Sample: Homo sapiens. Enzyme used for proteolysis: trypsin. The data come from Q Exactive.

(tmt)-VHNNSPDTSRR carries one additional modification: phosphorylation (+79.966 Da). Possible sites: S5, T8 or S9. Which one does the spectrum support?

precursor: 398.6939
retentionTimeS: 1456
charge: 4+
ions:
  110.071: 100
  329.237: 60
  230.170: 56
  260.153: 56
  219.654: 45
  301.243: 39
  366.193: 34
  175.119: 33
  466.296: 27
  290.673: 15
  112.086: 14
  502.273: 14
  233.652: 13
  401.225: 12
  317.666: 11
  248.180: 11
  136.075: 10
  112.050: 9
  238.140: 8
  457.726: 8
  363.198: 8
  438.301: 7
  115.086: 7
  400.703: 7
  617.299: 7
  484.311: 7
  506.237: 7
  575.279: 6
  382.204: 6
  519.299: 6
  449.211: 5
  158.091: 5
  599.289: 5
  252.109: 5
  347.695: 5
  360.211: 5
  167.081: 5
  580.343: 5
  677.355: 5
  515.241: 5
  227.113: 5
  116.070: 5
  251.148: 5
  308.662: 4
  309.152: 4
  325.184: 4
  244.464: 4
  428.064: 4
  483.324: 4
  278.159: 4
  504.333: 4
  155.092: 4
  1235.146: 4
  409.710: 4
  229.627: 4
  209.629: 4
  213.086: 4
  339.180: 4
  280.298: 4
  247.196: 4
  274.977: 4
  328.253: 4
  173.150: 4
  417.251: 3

It is on S5, making the peptide (tmt)-VHNNS(ph)PDTSRR. y4^2+ at 260.153, y5^2+ at 317.666 and y6^2+ at 366.193 can be matched with the modification on S5, but not with it on T8. Compatible with y4^2+ at 260.153, y5^2+ at 317.666 and y6^2+ at 366.193: S5. Not compatible: S9.

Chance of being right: 0.99
Ion assignments: y1 at 175.12 | y3^2+ at 209.63 | y4 at 519.30 | y4^2+ at 260.15 | y5^2+ at 317.67 | y6^2+ at 366.19 | y6^3+ at 244.46 | b1 at 329.24 | b2 at 466.30 | b2^2+ at 233.65 | b3 at 580.34 | b3^2+ at 290.67 | b4^2+ at 347.70 | y1-NH3 at 158.09 | y3-NH3 at 401.23 | y4-NH3 at 502.27 | y4-H2O^2+ at 251.15 | y5-NH3 at 617.30 | y5-H2O^2+ at 308.66 | y5-NH3^2+ at 309.15 | y7-H3PO4^2+ at 400.70 | y8-H3PO4^2+ at 457.73 | b4-NH3 at 677.36 | b4-NH3^2+ at 339.18 | b5-H3PO4^2+ at 382.20 | a1 at 301.24 | a2 at 438.30 | int(PD) at 213.09 | int(HN) at 252.11 | Imm-H at 110.07 | Imm-R-NH3 at 112.09 | tag ion at 230.17